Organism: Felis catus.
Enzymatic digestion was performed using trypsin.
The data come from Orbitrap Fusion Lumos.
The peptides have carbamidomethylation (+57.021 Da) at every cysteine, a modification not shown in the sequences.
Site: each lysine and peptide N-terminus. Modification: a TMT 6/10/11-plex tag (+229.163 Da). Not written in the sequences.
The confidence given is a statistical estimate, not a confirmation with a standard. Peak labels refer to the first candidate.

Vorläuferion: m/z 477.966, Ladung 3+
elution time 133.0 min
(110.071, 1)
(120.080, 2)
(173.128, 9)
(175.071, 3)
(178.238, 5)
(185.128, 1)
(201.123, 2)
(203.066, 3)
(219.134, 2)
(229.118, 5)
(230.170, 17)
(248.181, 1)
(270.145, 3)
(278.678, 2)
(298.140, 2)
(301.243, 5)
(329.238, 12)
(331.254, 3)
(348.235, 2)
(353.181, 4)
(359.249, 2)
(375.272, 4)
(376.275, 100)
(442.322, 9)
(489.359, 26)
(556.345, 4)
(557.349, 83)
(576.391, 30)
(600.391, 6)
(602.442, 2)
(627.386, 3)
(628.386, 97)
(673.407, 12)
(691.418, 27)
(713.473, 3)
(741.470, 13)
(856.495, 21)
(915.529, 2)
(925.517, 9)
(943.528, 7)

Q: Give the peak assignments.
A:
y1: 376.275
y2: 489.359
y3: 576.391
y4: 691.418
b1: 329.238
b2: 442.322
b3: 557.349
b4: 628.386
b5: 741.470
b6: 856.495
b7: 943.528
y1-17: 359.249
y4-18: 673.407
b7-18: 925.517
a1: 301.243
a4: 600.391
a5: 713.473
a7: 915.529
internal-SI-28: 173.128
internal-DS-28: 175.071
internal-AL: 185.128
internal-SI: 201.123
internal-DS: 203.066
internal-LD: 229.118
cleaved tag: 230.170

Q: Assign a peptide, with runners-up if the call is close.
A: VLDALDSIK (0.99)

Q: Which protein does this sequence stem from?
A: Carbonic anhydrase 2 (CA2, P00921, Bos taurus), residues 159 to 167 (not unique: other genes encoding it, 1).

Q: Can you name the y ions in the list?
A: y1, y2, y3 and y4.

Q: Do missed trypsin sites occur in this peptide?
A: No missed cleavages.

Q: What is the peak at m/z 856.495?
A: Ion: b6. m/z: 856.495. Corresponds to the first 6 residues (VLDALD), charge 1+.